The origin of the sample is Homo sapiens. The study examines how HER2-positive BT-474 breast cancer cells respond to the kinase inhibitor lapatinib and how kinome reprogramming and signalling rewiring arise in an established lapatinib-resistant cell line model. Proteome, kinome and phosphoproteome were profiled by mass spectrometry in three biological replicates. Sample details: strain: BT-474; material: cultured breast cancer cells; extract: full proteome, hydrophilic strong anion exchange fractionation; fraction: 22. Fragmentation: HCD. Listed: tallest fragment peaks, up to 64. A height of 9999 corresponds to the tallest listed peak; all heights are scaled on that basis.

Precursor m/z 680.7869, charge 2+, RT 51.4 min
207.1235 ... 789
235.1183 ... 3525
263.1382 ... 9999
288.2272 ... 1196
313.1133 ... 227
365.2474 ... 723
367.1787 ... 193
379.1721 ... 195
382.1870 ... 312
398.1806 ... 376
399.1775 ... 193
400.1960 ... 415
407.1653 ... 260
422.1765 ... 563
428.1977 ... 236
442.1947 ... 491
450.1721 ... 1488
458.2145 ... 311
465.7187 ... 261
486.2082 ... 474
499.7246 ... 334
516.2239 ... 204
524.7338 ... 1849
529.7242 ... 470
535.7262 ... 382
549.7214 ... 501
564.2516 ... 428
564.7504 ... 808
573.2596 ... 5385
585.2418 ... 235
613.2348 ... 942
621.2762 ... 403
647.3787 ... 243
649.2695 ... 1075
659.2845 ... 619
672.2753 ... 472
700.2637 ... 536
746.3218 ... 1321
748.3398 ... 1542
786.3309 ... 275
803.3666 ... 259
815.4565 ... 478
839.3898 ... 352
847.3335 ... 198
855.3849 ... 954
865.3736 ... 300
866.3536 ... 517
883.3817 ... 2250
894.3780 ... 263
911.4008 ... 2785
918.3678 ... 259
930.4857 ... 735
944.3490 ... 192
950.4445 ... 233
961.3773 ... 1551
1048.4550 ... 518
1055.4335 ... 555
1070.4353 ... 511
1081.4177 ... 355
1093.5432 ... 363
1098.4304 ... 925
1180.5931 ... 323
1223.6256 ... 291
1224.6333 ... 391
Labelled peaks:
263.14 → y2
400.20 → y3
748.34 → y6
911.40 → y7
1048.46 → y8
524.73 → y8^2
573.26 → y9^2
313.11 → b3
450.17 → b4
613.23 → b5
700.26 → b6
847.33 → b7
961.38 → b8
1098.43 → b9
549.72 → b9^2
382.19 → y3-H2O
894.38 → y7-NH3
516.22 → y8-NH3^2
564.25 → y9-H2O^2
564.75 → y9-NH3^2
944.35 → b8-NH3
1081.42 → b9-NH3
422.18 → a4
585.24 → a5
1070.44 → a9
672.28 → prec-NH3^2
207.12 → PH-CO internal
235.12 → PH internal
398.18 → PHY internal
399.18 → FNH internal
486.21 → SFNH internal
746.32 → PHYSFN internal
Peptide: (+43.01)-GDPHYSFNHPF (confidence 99%)
Modifications: carbamylation on the N-terminus
Monoisotopic mass: 1359.5632 Da
Precursor error: -2.9 ppm
Matched intensity: 71%
Bonds covered: 8 of 10
Protein's organism: Homo sapiens
Observed mass: 1359.559 Da
Residues the ladder does not order: G1-D2, P10-F11